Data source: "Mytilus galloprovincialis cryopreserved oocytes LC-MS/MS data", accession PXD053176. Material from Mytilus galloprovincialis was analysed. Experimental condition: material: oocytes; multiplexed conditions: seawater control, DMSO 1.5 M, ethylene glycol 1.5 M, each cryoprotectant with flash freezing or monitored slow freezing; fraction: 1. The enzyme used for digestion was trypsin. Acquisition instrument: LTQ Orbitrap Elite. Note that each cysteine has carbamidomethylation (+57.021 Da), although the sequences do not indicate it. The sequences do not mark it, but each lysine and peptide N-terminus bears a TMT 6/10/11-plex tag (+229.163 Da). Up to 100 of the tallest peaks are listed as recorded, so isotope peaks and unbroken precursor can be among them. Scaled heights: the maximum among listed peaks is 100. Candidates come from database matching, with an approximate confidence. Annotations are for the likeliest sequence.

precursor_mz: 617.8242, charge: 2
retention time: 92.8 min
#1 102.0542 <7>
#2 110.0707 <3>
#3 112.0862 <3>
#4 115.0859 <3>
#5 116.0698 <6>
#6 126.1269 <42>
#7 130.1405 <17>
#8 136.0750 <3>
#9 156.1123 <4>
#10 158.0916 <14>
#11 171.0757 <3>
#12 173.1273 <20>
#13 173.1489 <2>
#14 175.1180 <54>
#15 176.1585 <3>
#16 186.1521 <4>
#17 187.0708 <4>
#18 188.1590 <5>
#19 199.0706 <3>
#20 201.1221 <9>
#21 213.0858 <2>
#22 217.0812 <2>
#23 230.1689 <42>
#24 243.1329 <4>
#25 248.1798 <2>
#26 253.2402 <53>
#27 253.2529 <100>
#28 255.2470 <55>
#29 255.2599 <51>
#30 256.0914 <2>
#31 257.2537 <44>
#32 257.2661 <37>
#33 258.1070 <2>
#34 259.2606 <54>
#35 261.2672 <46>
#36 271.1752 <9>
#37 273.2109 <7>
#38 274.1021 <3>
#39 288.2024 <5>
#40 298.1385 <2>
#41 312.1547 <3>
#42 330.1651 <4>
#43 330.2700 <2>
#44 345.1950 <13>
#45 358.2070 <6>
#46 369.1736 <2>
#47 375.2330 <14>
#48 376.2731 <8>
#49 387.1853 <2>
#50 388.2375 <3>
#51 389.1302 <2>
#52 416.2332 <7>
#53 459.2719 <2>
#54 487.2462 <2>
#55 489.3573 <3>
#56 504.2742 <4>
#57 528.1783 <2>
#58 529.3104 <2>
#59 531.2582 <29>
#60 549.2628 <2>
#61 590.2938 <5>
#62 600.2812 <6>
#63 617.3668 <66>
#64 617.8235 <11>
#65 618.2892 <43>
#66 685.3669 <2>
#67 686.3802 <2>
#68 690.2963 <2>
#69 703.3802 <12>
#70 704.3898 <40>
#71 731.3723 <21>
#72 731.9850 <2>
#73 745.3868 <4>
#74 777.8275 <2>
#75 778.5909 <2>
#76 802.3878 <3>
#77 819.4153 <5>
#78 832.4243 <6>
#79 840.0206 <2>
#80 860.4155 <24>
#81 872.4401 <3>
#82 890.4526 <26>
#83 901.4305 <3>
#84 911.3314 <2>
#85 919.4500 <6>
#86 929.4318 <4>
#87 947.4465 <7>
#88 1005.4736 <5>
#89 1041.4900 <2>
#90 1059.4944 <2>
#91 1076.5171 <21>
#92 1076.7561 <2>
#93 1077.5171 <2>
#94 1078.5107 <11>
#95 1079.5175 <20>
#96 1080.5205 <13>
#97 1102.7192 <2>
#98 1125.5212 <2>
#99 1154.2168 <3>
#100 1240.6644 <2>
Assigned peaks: 102.0542 = Imm-E, 112.0862 = Imm-R-NH3, 126.1269 = reporter ion, 130.1405 = reporter ion, 158.0916 = y1-NH3, 175.1180 = y1, 230.1689 = cleaved tag, 256.0914 = int. ADS-H2O, 271.1752 = y2-NH3, 274.1021 = int. ADS, 288.2024 = y2, 312.1547 = int. SLE-H2O, 330.1651 = int. SLE, 345.1950 = b1, 358.2070 = y3-NH3, 375.2330 = y3, 387.1853 = int. ADSL, 388.2375 = a2, 416.2332 = b2, 487.2462 = y4-NH3, 504.2742 = y4, 531.2582 = b3, 600.2812 = b4-H2O, 617.8235 = p++, 686.3802 = y6-H2O, 703.3802 = a5, 704.3898 = y6, 731.3723 = b5, 802.3878 = y7-NH3, 819.4153 = y7, 832.4243 = a6, 860.4155 = b6, 872.4401 = y8-H2O, 890.4526 = y8, 919.4500 = a7, 929.4318 = b7-H2O, 947.4465 = b7
Rank 1: DADSLESLR (99%)
Monoisotopic mass: 1233.6404 Da; Error: -5.3 ppm; Share of listed intensity explained: 37%; Bond coverage: 7 of 8; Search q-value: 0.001; Protein match: Protein transport protein DSL1/ZW10 (MGAL_10B093667, A0A8B6HF26); Location: 208-216; Species: Mytilus galloprovincialis